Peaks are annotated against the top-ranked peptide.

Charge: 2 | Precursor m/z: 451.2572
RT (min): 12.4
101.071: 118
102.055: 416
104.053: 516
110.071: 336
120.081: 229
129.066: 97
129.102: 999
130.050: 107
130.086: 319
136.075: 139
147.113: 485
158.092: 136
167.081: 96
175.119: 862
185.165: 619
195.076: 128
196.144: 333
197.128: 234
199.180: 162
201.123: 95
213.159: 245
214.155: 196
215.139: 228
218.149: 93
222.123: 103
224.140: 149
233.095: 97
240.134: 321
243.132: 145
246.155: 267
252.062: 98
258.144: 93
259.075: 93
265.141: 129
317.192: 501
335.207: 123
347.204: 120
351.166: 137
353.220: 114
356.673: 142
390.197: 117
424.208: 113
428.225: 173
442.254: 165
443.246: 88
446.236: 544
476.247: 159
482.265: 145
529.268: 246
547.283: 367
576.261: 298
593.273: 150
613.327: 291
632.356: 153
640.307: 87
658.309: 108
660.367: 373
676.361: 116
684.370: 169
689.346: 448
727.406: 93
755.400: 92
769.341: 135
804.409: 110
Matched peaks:
147.113: y1 +K
218.149: y2 +A
547.283: y5 +EEA
660.367: y6 +L
613.327: b5
684.370: b6 +A
755.400: b7 +A
129.102: y1-H2O
130.086: y1-NH3
201.123: y2-NH3
529.268: y5-H2O
265.141: y5-H2O 2+
224.140: b2-H2O
101.071: a1
214.155: a2
727.406: a7
442.254: prec-H2O 2+
102.055: E immonium
Suggested sequence: QLLEEAAK
Chance of being right: 0.75
Neutral mass: 900.500 Da

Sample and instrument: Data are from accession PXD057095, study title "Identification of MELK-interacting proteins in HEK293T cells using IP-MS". The sample was taken from Homo sapiens. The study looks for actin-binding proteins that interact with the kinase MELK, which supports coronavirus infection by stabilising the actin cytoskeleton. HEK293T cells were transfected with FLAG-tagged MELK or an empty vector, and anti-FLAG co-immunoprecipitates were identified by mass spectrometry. The sample: strain: HEK293T; material: cell lysate; extract: anti-FLAG immunoprecipitate, 3×FLAG peptide eluate; time: 48 h after transfection. Digest: trypsin. Fragment spectra were generated by HCD and measured on Q Exactive HF.